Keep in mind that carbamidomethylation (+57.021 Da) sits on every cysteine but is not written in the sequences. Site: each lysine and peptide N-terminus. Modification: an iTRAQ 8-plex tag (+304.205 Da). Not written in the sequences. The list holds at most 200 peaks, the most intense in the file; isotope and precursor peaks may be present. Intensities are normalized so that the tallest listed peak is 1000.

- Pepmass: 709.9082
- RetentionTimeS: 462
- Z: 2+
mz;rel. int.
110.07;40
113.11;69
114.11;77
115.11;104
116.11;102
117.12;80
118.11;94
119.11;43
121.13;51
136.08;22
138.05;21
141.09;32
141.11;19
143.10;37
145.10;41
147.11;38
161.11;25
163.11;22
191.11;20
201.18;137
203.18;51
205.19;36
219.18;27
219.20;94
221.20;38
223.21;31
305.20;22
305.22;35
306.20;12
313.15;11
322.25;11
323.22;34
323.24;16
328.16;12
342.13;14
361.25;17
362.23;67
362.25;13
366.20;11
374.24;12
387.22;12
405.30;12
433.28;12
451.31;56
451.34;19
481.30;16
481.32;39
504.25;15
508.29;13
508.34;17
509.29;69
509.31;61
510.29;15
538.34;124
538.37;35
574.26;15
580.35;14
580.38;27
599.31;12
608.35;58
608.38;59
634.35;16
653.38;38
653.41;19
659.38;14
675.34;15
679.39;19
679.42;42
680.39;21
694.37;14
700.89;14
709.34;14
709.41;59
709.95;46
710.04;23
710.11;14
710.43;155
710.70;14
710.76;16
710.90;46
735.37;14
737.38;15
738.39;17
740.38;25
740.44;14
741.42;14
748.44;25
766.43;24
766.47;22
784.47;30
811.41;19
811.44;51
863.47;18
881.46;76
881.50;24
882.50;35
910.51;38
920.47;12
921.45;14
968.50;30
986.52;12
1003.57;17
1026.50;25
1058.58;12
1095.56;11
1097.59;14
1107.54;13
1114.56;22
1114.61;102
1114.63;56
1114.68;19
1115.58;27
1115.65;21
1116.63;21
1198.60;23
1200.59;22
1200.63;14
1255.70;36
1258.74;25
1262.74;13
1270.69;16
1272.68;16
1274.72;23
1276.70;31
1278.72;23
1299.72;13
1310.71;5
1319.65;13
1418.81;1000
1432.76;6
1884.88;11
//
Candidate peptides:
1. GFVASN[Deamidated]SK (confident, 99%)
Formula: C49[13C]14H103N15[15N]2O19
Error: -0.6 ppm
Cleavages seen: 6 of 7
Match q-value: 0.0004
Neutral mass: 1417.802 Da
Stretches of unproven order: A4-S5
Fragment assignments: [(113.11, "reporter ion"), (114.11, "reporter ion"), (115.11, "reporter ion"), (116.11, "reporter ion"), (117.12, "reporter ion"), (118.11, "reporter ion"), (119.11, "reporter ion"), (362.23, "b1"), (451.31, "y1"), (481.30, "a2"), (509.31, "b2"), (538.34, "y2"), (580.38, "a3"), (653.38, "y3"), (700.89, "parent-H2O++"), (748.44, "b5-H2O"), (766.43, "b5"), (811.44, "y5"), (863.47, "b6-H2O"), (881.46, "b6"), (910.51, "y6"), (968.50, "b7")]

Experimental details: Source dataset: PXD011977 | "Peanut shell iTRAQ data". Material from Arachis hypogaea was analysed. Experimental condition: run type: fraction series; material: shell; extract: high-pH reversed-phase peptide fraction; itraq channels: mixed treatment conditions. Digestion: trypsin. What were the spectra measured on? TripleTOF 5600.